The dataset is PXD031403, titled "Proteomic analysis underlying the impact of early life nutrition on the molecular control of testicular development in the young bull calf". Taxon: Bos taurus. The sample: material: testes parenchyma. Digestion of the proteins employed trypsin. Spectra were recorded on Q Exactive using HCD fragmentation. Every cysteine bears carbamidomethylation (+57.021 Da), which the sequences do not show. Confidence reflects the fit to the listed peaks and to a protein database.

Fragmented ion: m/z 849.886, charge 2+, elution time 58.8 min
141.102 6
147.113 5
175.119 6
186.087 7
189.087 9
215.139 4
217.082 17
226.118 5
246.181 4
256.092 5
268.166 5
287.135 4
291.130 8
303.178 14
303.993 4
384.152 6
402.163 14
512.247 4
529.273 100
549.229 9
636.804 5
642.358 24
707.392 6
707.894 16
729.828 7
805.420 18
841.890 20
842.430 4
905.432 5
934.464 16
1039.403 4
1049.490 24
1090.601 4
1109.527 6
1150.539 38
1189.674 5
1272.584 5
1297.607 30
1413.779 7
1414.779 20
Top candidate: DTGQFTDEYLPEQR (confidence 99%)
Calculated monoisotopic mass: 1697.7533 Da; Bonds covered: 10 of 13; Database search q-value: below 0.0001; Source protein: Nidogen-2 (NID2, A7E306); Position in protein: 1275-1288; Taxon: Bos taurus; Residues the ladder does not order: D1-T2, G3-Q4, P11-E12
Labelled peaks: {"y(1)": 175.119, "int GQ": 186.087, "a(2)": 189.087, "b(2)": 217.082, "b(3)-H2O": 256.092, "int TGQ": 287.135, "y(2)": 303.178, "b(4)-H2O": 384.152, "b(4)": 402.163, "y(4)-NH3": 512.247, "y(4)": 529.273, "b(5)": 549.229, "y(5)": 642.358, "y(6)": 805.420, "y(7)": 934.464, "b(9)-H2O": 1039.403, "y(8)": 1049.490, "y(9)": 1150.539, "y(10)": 1297.607}